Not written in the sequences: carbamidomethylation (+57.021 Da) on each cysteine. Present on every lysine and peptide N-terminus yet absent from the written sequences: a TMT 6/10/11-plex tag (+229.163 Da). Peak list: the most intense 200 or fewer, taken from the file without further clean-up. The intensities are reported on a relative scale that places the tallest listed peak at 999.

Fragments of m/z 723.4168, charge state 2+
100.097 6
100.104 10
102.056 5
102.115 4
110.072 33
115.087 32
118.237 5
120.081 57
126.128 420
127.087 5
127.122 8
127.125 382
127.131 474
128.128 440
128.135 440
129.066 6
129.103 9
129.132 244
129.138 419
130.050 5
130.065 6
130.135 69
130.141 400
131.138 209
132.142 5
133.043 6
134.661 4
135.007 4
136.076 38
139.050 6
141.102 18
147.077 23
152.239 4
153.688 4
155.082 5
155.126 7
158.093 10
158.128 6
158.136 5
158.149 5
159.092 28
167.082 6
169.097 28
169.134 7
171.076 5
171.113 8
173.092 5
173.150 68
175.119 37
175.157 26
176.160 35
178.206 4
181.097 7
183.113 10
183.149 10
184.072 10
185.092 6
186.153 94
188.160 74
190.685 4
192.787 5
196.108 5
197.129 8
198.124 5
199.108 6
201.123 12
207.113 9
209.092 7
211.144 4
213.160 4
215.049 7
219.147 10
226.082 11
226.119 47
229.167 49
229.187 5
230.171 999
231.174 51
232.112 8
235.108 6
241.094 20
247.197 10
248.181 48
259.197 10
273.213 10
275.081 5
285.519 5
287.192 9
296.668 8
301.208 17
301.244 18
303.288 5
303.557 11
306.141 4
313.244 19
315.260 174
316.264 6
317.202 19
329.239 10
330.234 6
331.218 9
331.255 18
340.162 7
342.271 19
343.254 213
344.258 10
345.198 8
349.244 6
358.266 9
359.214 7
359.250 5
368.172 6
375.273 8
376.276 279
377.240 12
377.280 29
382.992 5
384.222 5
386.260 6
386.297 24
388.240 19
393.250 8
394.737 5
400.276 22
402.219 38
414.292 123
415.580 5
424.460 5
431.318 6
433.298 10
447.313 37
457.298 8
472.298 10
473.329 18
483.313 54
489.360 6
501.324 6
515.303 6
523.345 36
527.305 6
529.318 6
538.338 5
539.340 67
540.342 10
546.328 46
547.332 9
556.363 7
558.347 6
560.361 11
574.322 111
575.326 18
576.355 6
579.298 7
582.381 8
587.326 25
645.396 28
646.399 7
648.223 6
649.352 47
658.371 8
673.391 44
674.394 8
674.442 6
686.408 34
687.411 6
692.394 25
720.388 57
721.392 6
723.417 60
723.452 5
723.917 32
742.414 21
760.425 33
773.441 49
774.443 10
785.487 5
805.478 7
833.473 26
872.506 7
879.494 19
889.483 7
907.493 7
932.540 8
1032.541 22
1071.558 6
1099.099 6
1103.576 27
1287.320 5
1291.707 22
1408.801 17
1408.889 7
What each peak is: 230.171 = intact tag, 127.131 = tag reporter, 128.128 = tag reporter, 128.135 = tag reporter, 126.128 = tag reporter, 129.138 = tag reporter, 130.141 = tag reporter, 127.125 = tag reporter, 376.276 = y1+, 129.132 = tag reporter, 343.254 = b1+, 131.138 = tag reporter, 315.260 = a1+, 414.292 = b2+, 574.322 = b3+, 130.135 = tag reporter, 539.340 = y2+, 723.417 = prec++, 120.081 = imm F, 231.174 = intact tag M+1, 773.441 = y4+, 546.328 = a3+, 673.391 = b4+, 136.076 = imm Y, 686.408 = y3+, 760.425 = b5+, 723.917 = prec++ M+1, 377.280 = y1+ M+1, 645.396 = a4+, 1103.576 = y7+, 386.297 = a2+, 1032.541 = y6+, 742.414 = b5-H2O+, 879.494 = a6+, 575.326 = b3+ M+1, 540.342 = y2+ M+1, 774.443 = y4+ M+1, 344.258 = b1+ M+1, 547.332 = a3+ M+1, 358.266 = y1-H2O+, 674.394 = b4+ M+1, 127.122 = tag reporter, 889.483 = b6-H2O+, 872.506 = y5+, 907.493 = b6+, 646.399 = a4+ M+1, 687.411 = y3+ M+1, 316.264 = a1+ M+1, 133.043 = imm C(cam), 359.250 = y1-NH3+, 132.142 = tag reporter M+1
Proposed peptides:
- LACVSFYK, probability 99%
Chemical formula: C62[13C]8H110N12[15N]2O16S | Precursor mass error: +2.5 ppm | Matched intensity: 76% | Backbone bonds with an ion: 7 of 7 | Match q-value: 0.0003 | Precursor neutral mass: 1444.819 Da | Order taken from the database: none

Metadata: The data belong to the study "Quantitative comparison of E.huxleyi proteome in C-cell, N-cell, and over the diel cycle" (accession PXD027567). Sample origin: Emiliania huxleyi. Digested with trypsin. Measured on Q Exactive HF (HCD).